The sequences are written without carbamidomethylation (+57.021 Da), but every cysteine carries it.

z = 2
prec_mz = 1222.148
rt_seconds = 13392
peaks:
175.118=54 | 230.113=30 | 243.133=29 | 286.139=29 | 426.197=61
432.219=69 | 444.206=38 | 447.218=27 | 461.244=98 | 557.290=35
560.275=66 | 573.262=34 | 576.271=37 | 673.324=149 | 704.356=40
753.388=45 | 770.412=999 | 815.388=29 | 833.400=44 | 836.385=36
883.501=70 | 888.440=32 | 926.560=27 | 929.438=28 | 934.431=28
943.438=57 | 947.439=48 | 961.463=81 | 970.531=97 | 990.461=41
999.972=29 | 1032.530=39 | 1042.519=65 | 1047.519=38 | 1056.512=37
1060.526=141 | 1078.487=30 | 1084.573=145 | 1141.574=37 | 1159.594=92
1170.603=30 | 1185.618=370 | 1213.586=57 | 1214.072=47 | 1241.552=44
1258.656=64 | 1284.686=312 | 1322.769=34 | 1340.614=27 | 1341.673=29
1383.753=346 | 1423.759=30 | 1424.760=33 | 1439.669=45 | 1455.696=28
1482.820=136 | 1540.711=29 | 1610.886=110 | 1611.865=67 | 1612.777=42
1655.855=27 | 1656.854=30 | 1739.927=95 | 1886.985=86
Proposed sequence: LSADGLFEQVVVTNSIPIQQER, 0.99
PTMs: none
Molecular formula: C107H175N29O36
Explained intensity: 75%
Neutral mass: 2442.281 Da
Explained peaks:
- 175.118: y(1)
- 432.219: y(3)
- 560.275: y(4)
- 770.412: y(6)
- 883.501: y(7)
- 970.531: y(8)
- 1084.573: y(9)
- 1185.618: y(10)
- 1284.686: y(11)
- 1383.753: y(12)
- 1482.820: y(13)
- 1610.886: y(14)
- 1739.927: y(15)
- 1886.985: y(16)
- 444.206: b(5)
- 557.290: b(6)
- 704.356: b(7)
- 833.400: b(8)
- 961.463: b(9)
- 1060.526: b(10)
- 1159.594: b(11)
- 1258.656: b(12)
- 753.388: y(6)-17
- 426.197: b(5)-18
- 815.388: b(8)-18
- 943.438: b(9)-18
- 1042.519: b(10)-18
- 1141.574: b(11)-18
- 1655.855: b(16)-18
- 1656.854: b(16)-17
- 1032.530: a(10)
- 286.139: DGL internal

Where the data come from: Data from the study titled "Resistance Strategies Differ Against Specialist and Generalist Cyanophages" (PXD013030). Recorded for this sample: organism: Synechococcus; treatment: cyanophage infection. enzyme=trypsin. Instrument: Q Exactive, HCD.